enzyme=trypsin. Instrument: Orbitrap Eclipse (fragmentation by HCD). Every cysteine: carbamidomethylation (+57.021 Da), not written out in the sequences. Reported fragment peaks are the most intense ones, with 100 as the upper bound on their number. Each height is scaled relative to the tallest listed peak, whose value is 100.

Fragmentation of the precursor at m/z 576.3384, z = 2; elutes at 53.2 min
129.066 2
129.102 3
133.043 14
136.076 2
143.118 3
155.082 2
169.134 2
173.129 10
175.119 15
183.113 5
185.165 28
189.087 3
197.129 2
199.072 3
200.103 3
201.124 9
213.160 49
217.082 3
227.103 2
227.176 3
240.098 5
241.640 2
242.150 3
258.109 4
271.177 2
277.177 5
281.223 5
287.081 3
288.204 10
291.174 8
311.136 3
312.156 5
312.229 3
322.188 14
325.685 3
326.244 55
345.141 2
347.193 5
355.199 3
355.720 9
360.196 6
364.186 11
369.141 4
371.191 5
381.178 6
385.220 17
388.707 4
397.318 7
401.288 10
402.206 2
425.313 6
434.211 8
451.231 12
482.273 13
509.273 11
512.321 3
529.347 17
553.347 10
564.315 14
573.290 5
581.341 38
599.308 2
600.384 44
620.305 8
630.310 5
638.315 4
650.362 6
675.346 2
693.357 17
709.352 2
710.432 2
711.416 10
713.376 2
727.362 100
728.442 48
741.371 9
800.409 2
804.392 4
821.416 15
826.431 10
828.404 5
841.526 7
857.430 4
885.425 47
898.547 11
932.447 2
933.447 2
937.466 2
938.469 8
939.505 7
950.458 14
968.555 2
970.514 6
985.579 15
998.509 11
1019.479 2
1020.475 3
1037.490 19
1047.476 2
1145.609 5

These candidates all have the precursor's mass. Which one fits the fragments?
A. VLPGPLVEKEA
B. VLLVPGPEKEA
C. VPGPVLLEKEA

B; VLLVPGPEKEA. Match counts for b and y ions: 3 for A, 9 for B and 2 for C.

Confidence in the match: almost certain
Assignments:
ion	m/z
a2	185.165
b2	213.160
b3	326.244
y3	347.193
PEK internal	355.199
y7²⁺	364.186
PGPE internal	381.178
a4	397.318
b4	425.313
PGPEK internal	509.273
y5	573.290
y6	630.310
PGPEKE internal	638.315
y7-H2O	709.352
y7	727.362
y8	826.431
Apparently also in the isolation window: RVEPVCSGLQAQILR/3 at m/z 575.99, with y1 175.119, y2 288.204, b3 385.220, y3 401.288, b4 482.273, y4 529.347, b5 581.341, y5 600.384, y6 728.442, b6 741.371, b7 828.404, y7 841.526, b8 885.425, y8 898.547, y9 985.579, b9 998.509, y10 1145.609